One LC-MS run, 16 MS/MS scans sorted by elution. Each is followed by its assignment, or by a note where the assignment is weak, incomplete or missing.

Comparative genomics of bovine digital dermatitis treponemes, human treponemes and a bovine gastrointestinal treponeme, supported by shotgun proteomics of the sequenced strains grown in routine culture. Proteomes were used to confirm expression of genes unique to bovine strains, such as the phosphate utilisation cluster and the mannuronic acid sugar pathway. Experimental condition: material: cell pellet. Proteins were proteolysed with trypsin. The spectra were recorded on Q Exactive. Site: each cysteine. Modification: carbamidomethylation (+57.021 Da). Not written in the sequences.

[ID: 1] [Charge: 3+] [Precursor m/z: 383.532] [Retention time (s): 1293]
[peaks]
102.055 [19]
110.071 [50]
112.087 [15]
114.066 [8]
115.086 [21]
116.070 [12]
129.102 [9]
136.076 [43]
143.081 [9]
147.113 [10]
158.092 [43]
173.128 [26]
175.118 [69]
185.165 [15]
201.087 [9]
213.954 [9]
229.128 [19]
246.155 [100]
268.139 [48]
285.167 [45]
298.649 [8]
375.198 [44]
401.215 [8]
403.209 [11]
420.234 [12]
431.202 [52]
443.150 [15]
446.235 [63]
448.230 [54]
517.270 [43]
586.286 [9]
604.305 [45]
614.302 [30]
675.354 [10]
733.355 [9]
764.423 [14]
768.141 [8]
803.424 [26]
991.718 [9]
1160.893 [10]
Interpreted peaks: 175.118 y1 +R | 246.155 y2 +A | 375.198 y3 +E | 446.235 y4 +A | 517.270 y5 +A | 604.305 y6 +S | 285.167 b2 +QR | 448.230 b3 +Y | 158.092 y1-NH3 | 229.128 y2-NH3 | 268.139 b2-NH3 | 431.202 b3-NH3 | 614.302 b5-H2O | 420.234 a3 | 115.086 internal AA-CO | 143.081 internal AA | 201.087 internal AE | 102.055 imm(E) | 112.087 imm(R-NH3) | 136.076 imm(Y)
Ranked matches:
* QRYPSAAEAR - 99%

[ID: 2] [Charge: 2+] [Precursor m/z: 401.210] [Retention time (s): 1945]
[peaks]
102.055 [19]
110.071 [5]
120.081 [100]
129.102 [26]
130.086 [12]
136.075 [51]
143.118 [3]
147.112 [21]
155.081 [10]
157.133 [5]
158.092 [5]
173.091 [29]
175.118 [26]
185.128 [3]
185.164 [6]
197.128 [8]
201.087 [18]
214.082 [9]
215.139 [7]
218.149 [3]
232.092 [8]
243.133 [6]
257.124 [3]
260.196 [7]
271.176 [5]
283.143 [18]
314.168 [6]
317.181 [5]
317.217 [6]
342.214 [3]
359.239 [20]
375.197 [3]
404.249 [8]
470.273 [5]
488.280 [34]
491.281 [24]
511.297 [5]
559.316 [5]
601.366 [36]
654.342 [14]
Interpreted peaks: 147.112 y1 +K | 260.196 y2 +L | 317.217 y3 +G | 404.249 y4 +S | 491.281 y5 +S | 654.342 y6 +Y | 129.102 y1-H2O | 130.086 y1-NH3 | 283.143 a2 | 214.082 internal SSG-H2O | 232.092 internal SSG | 120.081 imm(F) | 136.075 imm(Y)
Ranked matches:
* FYSSGLK - 99%
Apparently also in the isolation window: AEIEALR, charge 2, m/z 401.23; its peaks: 175.118 y1 | 201.087 b2 | 314.168 b3 | 359.239 y3 | 488.280 y4 | 601.366 y5

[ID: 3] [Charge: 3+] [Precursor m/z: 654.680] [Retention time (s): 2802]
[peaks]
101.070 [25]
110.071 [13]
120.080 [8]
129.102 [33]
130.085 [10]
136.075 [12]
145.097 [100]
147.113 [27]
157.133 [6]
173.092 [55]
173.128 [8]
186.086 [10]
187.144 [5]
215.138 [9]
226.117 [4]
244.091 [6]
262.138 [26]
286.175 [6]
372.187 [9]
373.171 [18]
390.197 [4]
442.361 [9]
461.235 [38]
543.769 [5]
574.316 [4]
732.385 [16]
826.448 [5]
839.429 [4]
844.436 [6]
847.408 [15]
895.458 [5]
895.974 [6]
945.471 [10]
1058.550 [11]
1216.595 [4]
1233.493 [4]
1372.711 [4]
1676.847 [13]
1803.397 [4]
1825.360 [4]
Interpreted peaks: 147.113 y1 +K | 262.138 y2 +D | 390.197 y3 +Q | 461.235 y4 +A | 574.316 y5 +I | 732.385 y7 +GT | 847.408 y8 +D | 1676.847 y15 | 895.458 y16²⁺ +L | 173.092 b2 +TA | 286.175 b3 +L | 129.102 y1-H2O | 130.085 y1-NH3 | 372.187 y3-H2O | 373.171 y3-NH3 | 145.097 a2 | 187.144 internal LT-CO | 215.138 internal LT | 244.091 internal QD | 101.070 imm(Q) | 120.080 imm(F)
Ranked matches:
* TALTQRPFTVDGTIAQDK - 99%

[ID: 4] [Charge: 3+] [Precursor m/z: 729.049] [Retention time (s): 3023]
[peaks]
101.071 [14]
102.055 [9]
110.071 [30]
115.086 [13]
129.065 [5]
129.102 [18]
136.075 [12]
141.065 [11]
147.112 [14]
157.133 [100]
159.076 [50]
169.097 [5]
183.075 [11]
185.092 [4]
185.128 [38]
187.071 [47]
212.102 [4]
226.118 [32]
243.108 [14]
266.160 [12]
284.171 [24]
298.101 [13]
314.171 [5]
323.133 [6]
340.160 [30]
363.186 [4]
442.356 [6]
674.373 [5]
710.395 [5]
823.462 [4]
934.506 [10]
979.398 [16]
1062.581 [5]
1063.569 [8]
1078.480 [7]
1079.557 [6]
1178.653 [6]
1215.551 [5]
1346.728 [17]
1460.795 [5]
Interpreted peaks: 147.112 y1 +K | 284.171 y2 +H | 710.395 y6 | 1178.653 y10 | 1346.728 y12 +PA | 1460.795 y13 +N | 185.128 b2 +AI | 314.171 b3 +E | 129.102 y1-H2O | 266.160 y2-H2O | 934.506 y8-NH3 | 1062.581 y9-NH3 | 157.133 a2 | 159.076 internal AD-CO | 169.097 internal PA | 187.071 internal AD | 212.102 internal NP | 226.118 internal PQ | 243.108 internal QN | 340.160 internal PQN | 101.071 imm(Q) | 102.055 imm(E) | 110.071 imm(H)
Ranked matches:
* AIEADPQNPAVQQLNQAIHK - 90%

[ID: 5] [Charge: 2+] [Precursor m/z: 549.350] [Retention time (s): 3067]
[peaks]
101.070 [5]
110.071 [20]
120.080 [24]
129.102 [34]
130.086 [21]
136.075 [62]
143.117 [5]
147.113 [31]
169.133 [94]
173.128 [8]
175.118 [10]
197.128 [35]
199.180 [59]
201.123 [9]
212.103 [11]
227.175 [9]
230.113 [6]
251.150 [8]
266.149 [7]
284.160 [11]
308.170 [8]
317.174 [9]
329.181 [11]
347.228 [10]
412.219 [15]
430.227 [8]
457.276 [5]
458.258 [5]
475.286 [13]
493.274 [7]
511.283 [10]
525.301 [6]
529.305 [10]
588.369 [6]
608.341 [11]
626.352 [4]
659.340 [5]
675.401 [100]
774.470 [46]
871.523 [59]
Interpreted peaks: 147.113 y1 +K | 347.228 y3 +TV | 475.286 y4 +Q | 588.369 y5 +I | 675.401 y6 +S | 774.470 y7 +V | 871.523 y8 +P | 227.175 b2 +LL | 129.102 y1-H2O | 130.086 y1-NH3 | 457.276 y4-H2O | 458.258 y4-NH3 | 199.180 a2 | 169.133 internal PV-CO | 173.128 internal SI-CO | 197.128 internal PV | 201.123 internal SI | 212.103 internal QT-H2O | 230.113 internal QT | 266.149 internal PVS-H2O | 284.160 internal PVS | 329.181 internal SIQ | 430.227 internal SIQT | 525.301 internal PVSIQ | 626.352 internal PVSIQT | 101.070 imm(Q)
Ranked matches:
* LLPVSIQTVK - 99%

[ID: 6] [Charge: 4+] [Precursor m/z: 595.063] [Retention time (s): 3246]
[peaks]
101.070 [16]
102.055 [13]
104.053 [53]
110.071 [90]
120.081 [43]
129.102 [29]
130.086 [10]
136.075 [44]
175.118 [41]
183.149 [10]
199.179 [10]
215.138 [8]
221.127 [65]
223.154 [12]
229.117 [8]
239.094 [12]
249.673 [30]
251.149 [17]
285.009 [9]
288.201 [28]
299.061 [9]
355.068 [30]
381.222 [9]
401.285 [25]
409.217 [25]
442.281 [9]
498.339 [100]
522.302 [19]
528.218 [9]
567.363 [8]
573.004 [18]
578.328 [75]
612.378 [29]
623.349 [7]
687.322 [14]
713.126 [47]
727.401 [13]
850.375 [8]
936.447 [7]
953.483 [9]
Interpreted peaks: 175.118 y1 +R | 288.201 y2 +I | 401.285 y3 +I | 498.339 y4 +P | 249.673 y4²⁺ | 612.378 y5 +N | 727.401 y6 +D | 409.217 b4 | 522.302 b5 +I | 936.447 b10 | 381.222 a4 | 223.154 internal LH-CO | 229.117 internal VE | 251.149 internal LH | 102.055 imm(E) | 104.053 imm(M) | 110.071 imm(H)
Ranked matches:
* TGLHIGAGNDKVEIGGMDNPIIR - 90%

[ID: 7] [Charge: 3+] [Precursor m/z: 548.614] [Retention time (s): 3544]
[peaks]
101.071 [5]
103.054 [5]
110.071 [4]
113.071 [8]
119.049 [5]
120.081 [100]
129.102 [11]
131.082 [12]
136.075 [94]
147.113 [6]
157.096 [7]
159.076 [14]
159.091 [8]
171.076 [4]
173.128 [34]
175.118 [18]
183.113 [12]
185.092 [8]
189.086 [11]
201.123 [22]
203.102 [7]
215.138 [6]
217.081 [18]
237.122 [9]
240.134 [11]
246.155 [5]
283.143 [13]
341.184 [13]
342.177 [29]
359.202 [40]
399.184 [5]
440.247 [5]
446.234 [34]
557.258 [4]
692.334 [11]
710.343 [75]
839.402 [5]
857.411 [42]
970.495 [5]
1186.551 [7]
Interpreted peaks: 175.118 y1 +R | 359.202 y3 +PS | 446.234 y4 +S | 710.343 y6 +YT | 857.411 y7 +F | 970.495 y8 +I | 159.076 b2 +GT | 342.177 y3-NH3 | 692.334 y6-H2O | 839.402 y7-H2O | 240.134 b3-H2O | 341.184 b4-H2O | 440.247 b5-H2O | 131.082 a2 | 157.096 internal SP-CO | 171.076 internal TS-H2O | 173.128 internal TV-CO | 183.113 internal TV-H2O | 185.092 internal SP | 189.086 internal TS | 201.123 internal TV | 217.081 internal SE | 120.081 imm(F) | 136.075 imm(Y)
Ranked matches:
* GTVTVSEIFYTSPSR - 99%

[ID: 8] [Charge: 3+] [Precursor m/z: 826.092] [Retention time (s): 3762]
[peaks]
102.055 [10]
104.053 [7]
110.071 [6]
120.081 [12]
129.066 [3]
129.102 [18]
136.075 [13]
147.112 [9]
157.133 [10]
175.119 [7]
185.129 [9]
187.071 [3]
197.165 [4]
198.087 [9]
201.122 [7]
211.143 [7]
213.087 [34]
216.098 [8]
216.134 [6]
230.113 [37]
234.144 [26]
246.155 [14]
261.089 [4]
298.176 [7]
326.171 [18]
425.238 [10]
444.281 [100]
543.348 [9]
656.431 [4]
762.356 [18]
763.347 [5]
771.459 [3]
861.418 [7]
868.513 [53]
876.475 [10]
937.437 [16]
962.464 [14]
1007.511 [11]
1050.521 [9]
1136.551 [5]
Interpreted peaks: 147.112 y1 +K | 234.144 y2 +S | 444.281 y4 +PL | 543.348 y5 +V | 656.431 y6 +I | 771.459 y7 +D | 868.513 y8 +P | 876.475 b8 | 1007.511 b9 +M | 1136.551 b10 +E | 129.102 y1-H2O | 216.134 y2-H2O | 187.071 internal EG | 198.087 internal NT-H2O | 201.122 internal LS | 211.143 internal PL | 213.087 internal PD | 216.098 internal NT | 261.089 internal ME | 298.176 internal PLS | 326.171 internal PDI | 425.238 internal PDIV | 102.055 imm(E) | 104.053 imm(M) | 120.081 imm(F)
Ranked matches:
* KLLSEFSAMEGENTAPDIVPLSK - 90%

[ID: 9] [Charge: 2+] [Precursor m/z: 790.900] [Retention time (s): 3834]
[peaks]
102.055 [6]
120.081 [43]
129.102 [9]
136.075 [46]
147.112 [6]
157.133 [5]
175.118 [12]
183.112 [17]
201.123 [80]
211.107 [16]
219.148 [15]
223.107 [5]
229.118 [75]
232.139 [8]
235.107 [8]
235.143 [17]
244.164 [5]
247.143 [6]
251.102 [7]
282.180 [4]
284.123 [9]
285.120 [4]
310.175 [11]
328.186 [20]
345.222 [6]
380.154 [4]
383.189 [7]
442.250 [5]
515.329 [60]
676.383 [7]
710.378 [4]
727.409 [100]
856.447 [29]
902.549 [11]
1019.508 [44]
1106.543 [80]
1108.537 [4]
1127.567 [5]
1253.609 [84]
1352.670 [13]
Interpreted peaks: 175.118 y1 +R | 232.139 y2 +G | 345.222 y3 +L | 515.329 y5 +AV | 727.409 y7 +PD | 856.447 y8 +E | 1019.508 y9 +Y | 1106.543 y10 +S | 1253.609 y11 +F | 1352.670 y12 +V | 229.118 b2 +EV | 328.186 b3 +V | 710.378 y7-NH3 | 211.107 b2-H2O | 310.175 b3-H2O | 102.055 a1 | 201.123 a2 | 219.148 internal VF-CO | 223.107 internal SY-CO | 235.107 internal FS | 247.143 internal VF | 251.102 internal SY | 284.123 internal PDA | 383.189 internal PDAV | 120.081 imm(F) | 136.075 imm(Y)
Ranked matches:
* EVVFSYEPDAVLGR - 99%

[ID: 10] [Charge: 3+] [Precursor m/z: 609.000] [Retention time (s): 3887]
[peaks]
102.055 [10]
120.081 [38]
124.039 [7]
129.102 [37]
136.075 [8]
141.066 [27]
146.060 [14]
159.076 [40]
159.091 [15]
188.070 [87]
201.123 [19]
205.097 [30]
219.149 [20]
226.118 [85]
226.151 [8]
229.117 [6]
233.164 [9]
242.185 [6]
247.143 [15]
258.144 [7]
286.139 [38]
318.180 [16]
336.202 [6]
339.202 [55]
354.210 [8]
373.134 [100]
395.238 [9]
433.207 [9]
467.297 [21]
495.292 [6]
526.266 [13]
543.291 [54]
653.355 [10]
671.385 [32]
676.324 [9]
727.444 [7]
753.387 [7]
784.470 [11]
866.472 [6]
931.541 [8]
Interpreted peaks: 676.324 y6 | 753.387 b6 | 866.472 b7 +L | 129.102 y1-H2O | 102.055 imm(E) | 136.075 imm(Y)
Ranked matches:
* YPHIIELIAVAQQDSK - 60%

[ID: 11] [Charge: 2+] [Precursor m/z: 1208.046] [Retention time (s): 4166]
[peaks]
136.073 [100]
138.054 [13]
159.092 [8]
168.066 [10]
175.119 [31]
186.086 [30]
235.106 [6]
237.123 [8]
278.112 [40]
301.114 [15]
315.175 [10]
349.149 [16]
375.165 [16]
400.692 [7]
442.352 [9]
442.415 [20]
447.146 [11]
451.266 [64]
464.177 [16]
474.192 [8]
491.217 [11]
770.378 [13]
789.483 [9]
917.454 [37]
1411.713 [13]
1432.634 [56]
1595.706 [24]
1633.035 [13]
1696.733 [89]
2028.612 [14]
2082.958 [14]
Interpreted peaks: 175.119 y1 +R | 451.266 y3 +YL | 770.378 y6 +GFD | 917.454 y7 +F | 1432.634 y12 | 1595.706 y13 +Y | 1696.733 y14 +T | 491.217 b5 | 474.192 b5-NH3 | 186.086 internal NA | 235.106 internal AY | 278.112 internal YN | 301.114 internal NAD | 349.149 internal AYN | 464.177 internal YNAD | 136.073 imm(Y)
Ranked matches:
* AAYNADITYGTNNEFGFDYLR - 90%

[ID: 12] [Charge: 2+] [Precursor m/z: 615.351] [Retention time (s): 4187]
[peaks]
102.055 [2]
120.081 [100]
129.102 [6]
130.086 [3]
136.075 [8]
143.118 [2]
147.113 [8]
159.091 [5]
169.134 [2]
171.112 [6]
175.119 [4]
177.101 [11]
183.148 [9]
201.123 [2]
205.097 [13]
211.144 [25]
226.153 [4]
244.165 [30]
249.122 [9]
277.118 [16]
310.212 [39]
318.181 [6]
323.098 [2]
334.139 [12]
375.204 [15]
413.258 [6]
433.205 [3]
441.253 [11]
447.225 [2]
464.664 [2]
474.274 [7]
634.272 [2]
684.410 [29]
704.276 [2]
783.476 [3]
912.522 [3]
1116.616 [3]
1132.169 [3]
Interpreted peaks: 147.113 y1 +K | 244.165 y2 +P | 375.204 y3 +M | 474.274 y4 +V | 684.410 y6 +PL | 783.476 y7 +V | 912.522 y8 +E | 1116.616 y10 +GF | 171.112 b2 +LG | 318.181 b3 +F | 447.225 b4 +E | 129.102 y1-H2O | 130.086 y1-NH3 | 226.153 y2-H2O | 143.118 a2 | 177.101 internal GF-CO | 183.148 internal PL-CO | 205.097 internal GF | 211.144 internal PL | 249.122 internal FE-CO | 277.118 internal FE | 310.212 internal VPL | 334.139 internal GFE | 433.205 internal GFEV | 441.253 internal PLVM | 102.055 imm(E) | 120.081 imm(F)
Ranked matches:
* LGFEVPLVMPK - 99%

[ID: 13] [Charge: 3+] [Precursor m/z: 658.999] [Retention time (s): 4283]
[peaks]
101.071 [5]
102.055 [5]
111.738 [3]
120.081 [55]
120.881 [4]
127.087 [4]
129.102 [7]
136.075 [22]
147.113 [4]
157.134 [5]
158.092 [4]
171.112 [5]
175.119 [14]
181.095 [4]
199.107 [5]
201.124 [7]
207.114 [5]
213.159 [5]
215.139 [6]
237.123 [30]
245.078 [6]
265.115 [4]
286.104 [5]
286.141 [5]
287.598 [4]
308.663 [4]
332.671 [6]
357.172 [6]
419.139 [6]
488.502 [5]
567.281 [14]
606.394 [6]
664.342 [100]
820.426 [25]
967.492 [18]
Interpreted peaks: 175.119 y1 +R | 567.281 y5 | 664.342 y6 +P | 332.671 y6²⁺ | 820.426 y8 +GV | 967.492 y9 +F | 265.115 b2 +TY | 158.092 y1-NH3 | 237.123 a2 | 171.112 internal PT-CO | 181.095 internal PT-H2O | 199.107 internal PT | 213.159 internal LV | 419.139 internal SSED | 102.055 imm(E) | 120.081 imm(F) | 136.075 imm(Y)
Ranked matches:
* TYSSEDLVIFGVPTYAGR - 90%

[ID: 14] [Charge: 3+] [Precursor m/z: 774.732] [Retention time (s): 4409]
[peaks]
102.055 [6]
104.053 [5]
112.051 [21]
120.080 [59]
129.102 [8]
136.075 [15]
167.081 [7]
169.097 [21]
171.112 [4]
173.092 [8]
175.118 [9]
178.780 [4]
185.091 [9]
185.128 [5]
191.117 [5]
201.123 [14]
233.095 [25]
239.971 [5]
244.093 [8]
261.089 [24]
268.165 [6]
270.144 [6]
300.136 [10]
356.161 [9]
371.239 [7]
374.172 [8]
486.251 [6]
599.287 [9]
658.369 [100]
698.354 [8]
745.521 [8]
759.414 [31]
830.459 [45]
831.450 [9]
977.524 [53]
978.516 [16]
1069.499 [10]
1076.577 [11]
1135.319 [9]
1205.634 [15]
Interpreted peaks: 175.118 y1 +R | 658.369 y6 | 759.414 y7 +T | 830.459 y8 +A | 977.524 y9 +F | 1076.577 y10 +V | 1205.634 y11 +E | 261.089 b2 +EM | 374.172 b3 +L | 356.161 b3-H2O | 599.287 b6-H2O | 698.354 b7-H2O | 102.055 a1 | 233.095 a2 | 169.097 internal PA | 171.112 internal AV | 173.092 internal AT | 185.128 internal LA | 201.123 internal TV | 270.144 internal ATP | 300.136 internal PAM | 104.053 imm(M) | 120.080 imm(F)
Ranked matches:
* EMLATAVGSGTVEVFATPAMIAR - 90%

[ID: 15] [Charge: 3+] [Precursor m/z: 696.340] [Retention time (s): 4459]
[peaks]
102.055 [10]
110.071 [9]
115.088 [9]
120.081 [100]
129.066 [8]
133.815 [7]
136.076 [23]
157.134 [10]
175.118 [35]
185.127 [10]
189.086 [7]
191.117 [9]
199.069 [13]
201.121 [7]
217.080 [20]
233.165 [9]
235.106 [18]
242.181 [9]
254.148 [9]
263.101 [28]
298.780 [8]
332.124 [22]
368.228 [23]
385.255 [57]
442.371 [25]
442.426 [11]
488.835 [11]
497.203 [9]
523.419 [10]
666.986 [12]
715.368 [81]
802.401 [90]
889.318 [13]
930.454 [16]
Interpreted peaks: 175.118 y1 +R | 385.255 y3 +PL | 715.368 y7 | 802.401 y8 +S | 930.454 y9 +Q | 263.101 b2 +FD | 497.203 b4 +SF | 368.228 y3-NH3 | 332.124 b3-H2O | 235.106 a2 | 157.134 internal IA-CO | 185.127 internal IA | 189.086 internal SE-CO | 199.069 internal SE-H2O | 201.121 internal LS | 217.080 internal SE | 102.055 imm(E) | 120.081 imm(F)
Ranked matches:
* FDSFFIALSEQSGGSEPLR - 90%

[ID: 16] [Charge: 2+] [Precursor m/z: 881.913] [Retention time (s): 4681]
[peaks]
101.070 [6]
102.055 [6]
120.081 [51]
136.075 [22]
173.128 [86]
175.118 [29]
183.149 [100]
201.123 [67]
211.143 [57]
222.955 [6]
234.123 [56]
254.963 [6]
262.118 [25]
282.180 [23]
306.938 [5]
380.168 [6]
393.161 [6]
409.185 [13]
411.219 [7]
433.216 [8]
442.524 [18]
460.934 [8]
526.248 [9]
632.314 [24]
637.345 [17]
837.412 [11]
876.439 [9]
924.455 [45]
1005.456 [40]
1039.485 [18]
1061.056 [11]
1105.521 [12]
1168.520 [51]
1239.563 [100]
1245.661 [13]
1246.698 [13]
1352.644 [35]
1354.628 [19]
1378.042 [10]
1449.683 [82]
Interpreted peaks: 175.118 y1 +R | 433.216 y4 +SGN | 632.314 y7 +GAA | 876.439 y9 +ML | 1354.628 y13 | 262.118 b2 +NF | 409.185 b3 +F | 234.123 a2 | 102.055 imm(E) | 120.081 imm(F) | 136.075 imm(Y)
Ranked matches:
* NFFSYVEMLGAASGNR - 90%
Apparently also in the isolation window: SLLPLAEDSAEYWLR, charge 2, m/z 881.95; its peaks: 201.123 b2 | 637.345 y4 | 924.455 y7 | 1039.485 y8 | 1168.520 y9 | 1239.563 y10 | 1352.644 y11